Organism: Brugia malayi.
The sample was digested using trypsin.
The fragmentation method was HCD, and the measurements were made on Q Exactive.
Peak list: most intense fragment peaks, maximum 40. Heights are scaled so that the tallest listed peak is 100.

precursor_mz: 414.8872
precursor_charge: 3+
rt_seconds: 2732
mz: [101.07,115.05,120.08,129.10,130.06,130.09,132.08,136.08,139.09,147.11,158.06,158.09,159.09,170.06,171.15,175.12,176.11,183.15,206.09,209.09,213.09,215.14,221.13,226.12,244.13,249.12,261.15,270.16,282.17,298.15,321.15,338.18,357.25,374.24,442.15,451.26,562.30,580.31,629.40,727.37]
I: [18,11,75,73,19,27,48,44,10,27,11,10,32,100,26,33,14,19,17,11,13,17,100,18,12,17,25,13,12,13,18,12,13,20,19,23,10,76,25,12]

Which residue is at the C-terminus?
It is lysine (K).

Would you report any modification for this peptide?
No, none.

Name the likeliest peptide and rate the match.
WKPDNDLLNK
Assignment confidence: very high
Lower-ranked matches: -

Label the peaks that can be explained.
129.10  y1-H2O
130.09  y1-NH3
147.11  y1
158.09  b2²⁺
159.09  imm(W)
244.13  y2-NH3
261.15  y2
298.15  b2-NH3
321.15  b5²⁺
374.24  y3

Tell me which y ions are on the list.
y1, y2 and y3.

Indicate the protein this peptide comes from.
BMA-SPR-2 (Bma-spr-2, A0A0H5SBS3), residues 160 to 169.

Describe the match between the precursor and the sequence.
The deviation from the calculated m/z of 414.8874 is -0.5 ppm.

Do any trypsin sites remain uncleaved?
Zero.